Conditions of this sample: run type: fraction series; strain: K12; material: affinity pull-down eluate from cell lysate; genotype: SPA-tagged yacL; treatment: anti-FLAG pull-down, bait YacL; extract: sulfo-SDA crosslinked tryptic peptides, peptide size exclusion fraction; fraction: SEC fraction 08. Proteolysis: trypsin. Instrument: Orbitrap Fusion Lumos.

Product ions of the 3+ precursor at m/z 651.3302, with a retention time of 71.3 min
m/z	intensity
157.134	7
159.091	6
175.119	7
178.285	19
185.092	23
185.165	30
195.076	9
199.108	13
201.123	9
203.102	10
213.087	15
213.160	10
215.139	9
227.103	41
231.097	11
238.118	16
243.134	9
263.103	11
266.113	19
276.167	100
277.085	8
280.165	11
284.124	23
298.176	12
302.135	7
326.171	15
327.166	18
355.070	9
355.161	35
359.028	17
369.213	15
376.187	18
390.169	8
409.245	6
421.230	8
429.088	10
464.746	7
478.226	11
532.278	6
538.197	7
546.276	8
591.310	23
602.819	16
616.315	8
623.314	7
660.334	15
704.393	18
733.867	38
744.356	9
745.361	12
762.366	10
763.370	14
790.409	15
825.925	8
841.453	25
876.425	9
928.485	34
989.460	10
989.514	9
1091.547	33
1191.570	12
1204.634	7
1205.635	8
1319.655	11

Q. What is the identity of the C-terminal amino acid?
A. Arginine (R)

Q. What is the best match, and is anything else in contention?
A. ETAAIFDLYSHLLSDTR, probability 0.99

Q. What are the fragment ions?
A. [(175.119, "y1"), (201.123, "int. LS"), (203.102, "a2"), (213.087, "b2-H2O"), (231.097, "b2"), (263.103, "int. FD"), (276.167, "y2"), (284.124, "b3-H2O"), (302.135, "b3"), (355.161, "b4-H2O"), (376.187, "int. IFD"), (421.230, "y7++"), (464.746, "y8++"), (478.226, "y4"), (546.276, "y9++"), (591.310, "y5"), (602.819, "y10++"), (660.334, "y11++"), (704.393, "y6"), (733.867, "y12++"), (790.409, "y13++"), (825.925, "y14++"), (841.453, "y7"), (928.485, "y8"), (1091.547, "y9"), (1204.634, "y10"), (1205.635, "y10 isotope"), (1319.655, "y11")]

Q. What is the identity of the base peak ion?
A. It is y2 at m/z 276.167: the last 2 residues (TR), charge 1+.

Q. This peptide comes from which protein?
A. Phosphoenolpyruvate-dependent phosphotransferase system (ptsP, P37177), residues 237 to 253.